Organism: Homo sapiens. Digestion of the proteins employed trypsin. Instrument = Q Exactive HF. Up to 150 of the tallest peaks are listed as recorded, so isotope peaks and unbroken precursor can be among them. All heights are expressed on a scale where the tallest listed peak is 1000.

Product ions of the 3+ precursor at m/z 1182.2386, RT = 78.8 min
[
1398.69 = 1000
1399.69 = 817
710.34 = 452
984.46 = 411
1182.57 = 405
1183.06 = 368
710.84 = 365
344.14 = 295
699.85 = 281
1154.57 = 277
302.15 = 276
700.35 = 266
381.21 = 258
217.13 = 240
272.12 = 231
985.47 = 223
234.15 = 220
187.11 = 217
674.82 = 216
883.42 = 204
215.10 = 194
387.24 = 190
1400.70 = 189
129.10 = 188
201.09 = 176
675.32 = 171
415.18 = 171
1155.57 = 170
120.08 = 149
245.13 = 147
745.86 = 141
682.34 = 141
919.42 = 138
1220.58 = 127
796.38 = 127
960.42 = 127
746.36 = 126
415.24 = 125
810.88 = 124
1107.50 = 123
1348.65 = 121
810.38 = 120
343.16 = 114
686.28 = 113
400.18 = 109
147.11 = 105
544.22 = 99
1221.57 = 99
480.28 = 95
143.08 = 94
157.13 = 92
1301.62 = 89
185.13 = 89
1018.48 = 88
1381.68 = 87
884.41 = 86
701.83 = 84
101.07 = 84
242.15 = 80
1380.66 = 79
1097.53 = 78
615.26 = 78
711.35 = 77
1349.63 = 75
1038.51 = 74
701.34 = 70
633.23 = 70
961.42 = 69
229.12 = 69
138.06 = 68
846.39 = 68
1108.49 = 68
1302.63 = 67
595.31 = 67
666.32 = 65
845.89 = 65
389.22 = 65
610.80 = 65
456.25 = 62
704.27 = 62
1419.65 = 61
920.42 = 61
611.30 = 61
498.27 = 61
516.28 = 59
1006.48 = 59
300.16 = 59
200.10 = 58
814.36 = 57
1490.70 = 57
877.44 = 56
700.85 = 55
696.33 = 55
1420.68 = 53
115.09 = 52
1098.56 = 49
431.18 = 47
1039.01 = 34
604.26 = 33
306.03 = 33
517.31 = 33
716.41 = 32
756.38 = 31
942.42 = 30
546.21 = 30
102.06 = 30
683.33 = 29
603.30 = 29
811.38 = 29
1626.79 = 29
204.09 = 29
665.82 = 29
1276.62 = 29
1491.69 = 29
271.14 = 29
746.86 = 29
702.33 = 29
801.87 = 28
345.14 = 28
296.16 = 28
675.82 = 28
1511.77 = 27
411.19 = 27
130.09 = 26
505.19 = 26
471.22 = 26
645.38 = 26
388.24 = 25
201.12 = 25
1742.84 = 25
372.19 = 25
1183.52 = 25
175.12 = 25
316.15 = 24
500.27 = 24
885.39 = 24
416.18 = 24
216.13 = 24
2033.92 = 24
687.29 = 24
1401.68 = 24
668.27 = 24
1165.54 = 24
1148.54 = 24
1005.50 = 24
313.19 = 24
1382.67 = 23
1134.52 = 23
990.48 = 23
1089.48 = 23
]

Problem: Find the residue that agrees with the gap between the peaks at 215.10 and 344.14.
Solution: Subtraction gives 129.04, which matches the residue mass of glutamate (E) (129.04).

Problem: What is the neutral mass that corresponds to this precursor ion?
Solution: It is 3543.694 Da, since (m/z − 1.00728) × 3 gives that value.

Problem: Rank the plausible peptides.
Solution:
#1 DVESDSAKQFLQAAEAIDDIPFGITSNSDVFSK (prob. 0.99)

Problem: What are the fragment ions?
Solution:
| m/z | ion |
|---|---|
| 101.07 | immonium Q |
| 102.06 | immonium E |
| 115.09 | int. AA-CO |
| 120.08 | immonium F |
| 129.10 | y1-H2O |
| 130.09 | y1-NH3 |
| 143.08 | int. AA |
| 147.11 | y1 |
| 157.13 | int. AI-CO |
| 185.13 | int. AI |
| 187.11 | a2 |
| 200.10 | int. QA |
| 201.09 | int. AE |
| 201.12 | int. VE-CO |
| 215.10 | b2 |
| 216.13 | y2-H2O |
| 217.13 | int. PF-CO |
| 229.12 | int. VE |
| 234.15 | y2 |
| 242.15 | int. LQ |
| 245.13 | int. PF |
| 271.14 | int. QAA |
| 272.12 | int. AAE |
| 300.16 | int. AID |
| 302.15 | int. PFG |
| 313.19 | int. LQA |
| 316.15 | a3 |
| 343.16 | int. AAEA |
| 344.14 | b3 |
| 345.14 | b3 M+1 |
| 381.21 | y3 |
| 389.22 | int. QFL |
| 400.18 | int. QAAE |
| 415.18 | int. AIDD |
| 415.24 | int. IPFG |
| 416.18 | int. NSDV |
| 431.18 | b4 |
| 480.28 | y4 |
| 516.28 | int. PFGIT |
| 546.21 | b5 |
| 595.31 | y5 |
| 610.80 | b11^2 |
| 611.30 | b11^2 M+1 |
| 633.23 | b6 |
| 665.82 | b12-H2O^2 |
| 666.32 | b12-NH3^2 |
| 674.82 | b12^2 |
| 682.34 | y6 |
| 683.33 | y6 M+1 |
| 699.85 | y13^2 |
| 700.35 | y13^2 M+1 |
| 701.34 | b13-H2O^2 |
| 701.83 | b13-NH3^2 |
| 704.27 | b7 |
| 710.34 | b13^2 |
| 710.84 | b13^2 M+1 |
| 711.35 | b13^2 M+2 |
| 745.86 | b14^2 |
| 746.36 | b14^2 M+1 |
| 746.86 | b14^2 M+2 |
| 756.38 | y14^2 |
| 796.38 | y7 |
| 801.87 | b15-NH3^2 |
| 810.38 | b15^2 |
| 810.88 | b15^2 M+1 |
| 811.38 | b15^2 M+2 |
| 814.36 | b8-H2O |
| 845.89 | b16^2 |
| 846.39 | b16^2 M+1 |
| 883.42 | y8 |
| 942.42 | b9-H2O |
| 960.42 | b9 |
| 961.42 | b9 M+1 |
| 984.46 | y9 |
| 985.47 | y9 M+1 |
| 1089.48 | b10-H2O |
| 1097.53 | y10 |
| 1107.50 | b10 |
| 1108.49 | b10 M+1 |
| 1154.57 | y11 |
| 1155.57 | y11 M+1 |
| 1220.58 | b11 |
| 1221.57 | b11 M+1 |
| 1301.62 | y12 |
| 1302.63 | y12 M+1 |
| 1348.65 | b12 |
| 1380.66 | y13-H2O |
| 1381.68 | y13-NH3 |
| 1382.67 | y13-NH3 M+1 |
| 1398.69 | y13 |
| 1399.69 | y13 M+1 |
| 1400.70 | y13 M+2 |
| 1401.68 | b13-H2O |
| 1419.65 | b13 |
| 1490.70 | b14 |
| 1511.77 | y14 |
| 1626.79 | y15 |
| 2033.92 | b19 |

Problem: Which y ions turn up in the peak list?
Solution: y1, y2, y3, y4, y5, y6, y7, y8, y9, y10, y11, y12, y13, y14 and y15.

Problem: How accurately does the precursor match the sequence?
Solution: Theoretical m/z = 1182.2370, thus error = +1.3 ppm.

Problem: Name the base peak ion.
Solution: Ion: y13. m/z: 1398.69. Corresponds to the last 13 residues (PFGITSNSDVFSK), charge 1+.